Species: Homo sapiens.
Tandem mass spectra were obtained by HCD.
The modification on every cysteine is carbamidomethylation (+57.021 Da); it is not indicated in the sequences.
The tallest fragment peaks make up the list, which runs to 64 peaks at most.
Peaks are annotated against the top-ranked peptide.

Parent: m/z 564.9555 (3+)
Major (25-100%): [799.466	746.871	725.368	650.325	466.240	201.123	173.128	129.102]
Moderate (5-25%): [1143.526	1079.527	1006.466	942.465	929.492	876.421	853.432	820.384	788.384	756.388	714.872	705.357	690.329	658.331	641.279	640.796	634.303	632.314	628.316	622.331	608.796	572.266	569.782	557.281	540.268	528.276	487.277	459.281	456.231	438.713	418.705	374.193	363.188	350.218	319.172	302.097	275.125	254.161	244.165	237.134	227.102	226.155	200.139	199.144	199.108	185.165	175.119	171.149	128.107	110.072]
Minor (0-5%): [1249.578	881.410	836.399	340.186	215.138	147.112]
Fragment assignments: y1 +K (147.11) | y2 +P (244.17) | y6 (705.36) | y7 +D (820.38) | y8 +W (1006.47) | y9 +H (1143.53) | y9²⁺ (572.27) | y10²⁺ +H (640.80) | y11²⁺ +V (690.33) | y12²⁺ +I (746.87) | b2 +TV (201.12) | y1-H2O (129.10) | y2-H2O (226.16) | y5-CH4SO (528.28) | y7-CH4SO (756.39) | y8-CH4SO (942.47) | y9-CH4SO (1079.53) | y9-CH4SO²⁺ (540.27) | y10-CH4SO²⁺ (608.80) | y11-CH4SO²⁺ (658.33) | y12-CH4SO²⁺ (714.87) | a2 (173.13) | int IVH (350.22) | int VHH (374.19) | int IVHH (487.28) | Imm-H (110.07)
Putative peptide: TVIVHHWDIM[Oxidation]SNPK
How sure: very high, 99%
Modified residues: oxidation on M10; Monoisotopic mass: 1691.8454 Da; Mass error: -0.4 ppm; Neutral mass: 1691.845 Da; Residues the ladder does not order: T1-V2, I9-N12